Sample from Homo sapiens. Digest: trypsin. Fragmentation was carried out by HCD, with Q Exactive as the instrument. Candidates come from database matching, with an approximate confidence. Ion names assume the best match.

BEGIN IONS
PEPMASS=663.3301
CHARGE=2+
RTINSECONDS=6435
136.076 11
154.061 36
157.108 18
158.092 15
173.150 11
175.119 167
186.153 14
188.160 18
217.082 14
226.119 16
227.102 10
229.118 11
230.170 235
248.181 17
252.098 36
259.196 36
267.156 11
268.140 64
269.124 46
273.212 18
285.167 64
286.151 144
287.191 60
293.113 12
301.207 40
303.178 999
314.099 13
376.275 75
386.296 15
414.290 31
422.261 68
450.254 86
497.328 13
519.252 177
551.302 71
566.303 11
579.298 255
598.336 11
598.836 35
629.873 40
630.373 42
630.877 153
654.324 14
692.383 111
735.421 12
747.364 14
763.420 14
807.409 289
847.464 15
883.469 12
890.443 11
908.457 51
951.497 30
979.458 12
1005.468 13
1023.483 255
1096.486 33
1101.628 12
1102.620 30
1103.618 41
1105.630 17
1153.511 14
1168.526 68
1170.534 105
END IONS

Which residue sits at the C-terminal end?
Arginine, symbol R.

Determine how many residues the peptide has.
Peptide length = 9 residues.

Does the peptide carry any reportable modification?
Yep: a TMT 6/10/11-plex tag on the N-terminus.

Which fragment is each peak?
| m/z | ion |
|---|---|
| 175.119 | y1 +R |
| 303.178 | y2 +Q |
| 519.252 | y4 +TD |
| 747.364 | y6 +LD |
| 287.191 | b1 +[TMT6plex]-G |
| 450.254 | b2 +Y |
| 579.298 | b3 +E |
| 692.383 | b4 +L |
| 807.409 | b5 +D |
| 908.457 | b6 +T |
| 1023.483 | b7 +D |
| 157.108 | y1-H2O |
| 158.092 | y1-NH3 |
| 285.167 | y2-H2O |
| 286.151 | y2-NH3 |
| 890.443 | b6-H2O |
| 1005.468 | b7-H2O |
| 259.196 | a1 |
| 422.261 | a2 |
| 551.302 | a3 |
| 654.324 | prec-H2O++ |
| 217.082 | internal DT |
| 229.118 | internal LD |
| 293.113 | internal YE |
| 136.076 | Imm-Y |
| 230.170 | whole tag |

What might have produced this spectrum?
[TMT6plex]-GYELDTDQR
Estimated confidence: 99%

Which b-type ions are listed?
b1, b2, b3, b4, b5, b6 and b7.

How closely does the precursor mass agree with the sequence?
From the calculated m/z, 663.3304, an error of -0.4 ppm follows.